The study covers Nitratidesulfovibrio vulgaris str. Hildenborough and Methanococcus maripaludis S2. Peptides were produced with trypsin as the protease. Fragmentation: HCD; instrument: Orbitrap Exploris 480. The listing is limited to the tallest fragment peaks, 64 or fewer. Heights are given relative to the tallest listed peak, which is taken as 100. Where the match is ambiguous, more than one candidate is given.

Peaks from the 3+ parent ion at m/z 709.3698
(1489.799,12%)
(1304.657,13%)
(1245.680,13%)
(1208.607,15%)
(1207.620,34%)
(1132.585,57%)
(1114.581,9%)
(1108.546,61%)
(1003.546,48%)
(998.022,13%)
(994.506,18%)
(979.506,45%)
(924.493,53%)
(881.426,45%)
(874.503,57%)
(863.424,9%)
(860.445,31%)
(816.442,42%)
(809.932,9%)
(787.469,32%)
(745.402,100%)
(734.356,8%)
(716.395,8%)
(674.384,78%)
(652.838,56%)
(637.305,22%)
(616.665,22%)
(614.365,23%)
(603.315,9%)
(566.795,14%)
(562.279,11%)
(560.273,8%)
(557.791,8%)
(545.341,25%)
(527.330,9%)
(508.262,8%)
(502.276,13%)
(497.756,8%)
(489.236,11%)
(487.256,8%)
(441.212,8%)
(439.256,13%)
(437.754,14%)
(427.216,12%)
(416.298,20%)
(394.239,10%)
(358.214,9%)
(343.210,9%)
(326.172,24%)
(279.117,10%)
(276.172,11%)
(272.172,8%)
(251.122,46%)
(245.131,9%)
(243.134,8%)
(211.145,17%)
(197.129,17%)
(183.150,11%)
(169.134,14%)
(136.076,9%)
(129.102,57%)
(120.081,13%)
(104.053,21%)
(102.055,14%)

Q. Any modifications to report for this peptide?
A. No, nothing to report.

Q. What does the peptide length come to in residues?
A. 17 residues long.

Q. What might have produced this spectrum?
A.
- MFKTEPFIEESIEEIRK (prob. 0.99)

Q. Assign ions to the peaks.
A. 416.298 is y3, 545.341 is y4, 674.384 is y5, 787.469 is y6, 394.239 is y6^2, 874.503 is y7, 437.754 is y7^2, 1003.546 is y8, 502.276 is y8^2, 1132.585 is y9, 566.795 is y9^2, 1245.680 is y10, 1489.799 is y12, 745.402 is y12^2, 809.932 is y13^2, 860.445 is y14^2, 924.493 is y15^2, 616.665 is y15^3, 998.022 is y16^2, 279.117 is b2, 508.262 is b4, 637.305 is b5, 734.356 is b6, 881.426 is b7, 441.212 is b7^2, 994.506 is b8, 497.756 is b8^2, 562.279 is b9^2, 129.102 is y1-18, 527.330 is y4-18, 1114.581 is y9-18, 557.791 is y9-18^2, 863.424 is b7-18, 251.122 is a2, 243.134 is internal IE, 245.131 is internal PF, 276.172 is internal FK, 358.214 is internal PFI, 487.256 is internal EPFI, 102.055 is imm E, 104.053 is imm M, 120.081 is imm F
Probable second peptide in the scan: IPVEYAMSALAPR (2+), giving 211.145 is b2, 272.172 is y2, 343.210 is y3, 439.256 is b4, 614.365 is y6, 816.442 is y8, 979.506 is y9, 1108.546 is y10, 1207.620 is y11